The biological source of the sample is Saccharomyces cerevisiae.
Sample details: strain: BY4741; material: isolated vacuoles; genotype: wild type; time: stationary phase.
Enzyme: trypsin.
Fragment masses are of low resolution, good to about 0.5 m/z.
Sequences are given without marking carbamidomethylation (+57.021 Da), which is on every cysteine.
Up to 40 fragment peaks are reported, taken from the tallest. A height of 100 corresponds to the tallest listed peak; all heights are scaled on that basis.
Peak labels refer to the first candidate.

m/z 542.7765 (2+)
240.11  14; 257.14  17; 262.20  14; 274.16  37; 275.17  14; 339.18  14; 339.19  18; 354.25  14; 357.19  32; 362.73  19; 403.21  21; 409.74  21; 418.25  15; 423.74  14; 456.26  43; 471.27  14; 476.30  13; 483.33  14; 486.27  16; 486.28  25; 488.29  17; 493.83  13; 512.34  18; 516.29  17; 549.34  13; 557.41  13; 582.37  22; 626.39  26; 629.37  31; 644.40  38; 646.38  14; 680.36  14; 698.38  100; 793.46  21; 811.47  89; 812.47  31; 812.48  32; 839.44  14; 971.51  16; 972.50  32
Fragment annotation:
m/z 357.19: y3 +HSN
m/z 456.26: y4 +V
m/z 698.38: y6 +EL
m/z 811.47: y7 +L
m/z 971.51: y8 +C
m/z 486.28: y8(2+)
m/z 274.16: b2 +IC
m/z 516.29: b4 +LE
m/z 629.37: b5 +L
m/z 339.19: y3-18
m/z 680.36: y6-18
m/z 793.46: y7-18
m/z 488.29: a4
m/z 812.47: y7 13C
Putative peptide: ICLELVHSN
Est. probability: 0.99
Not ruled out: none found
Modified residues: only the fixed ones
Monoisotopic mass: 1083.5383 Da
Matched intensity: 51%
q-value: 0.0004
Protein's organism: Saccharomyces cerevisiae
Peptide ends: one end was not made by the enzyme
Order taken from the database: H7-N9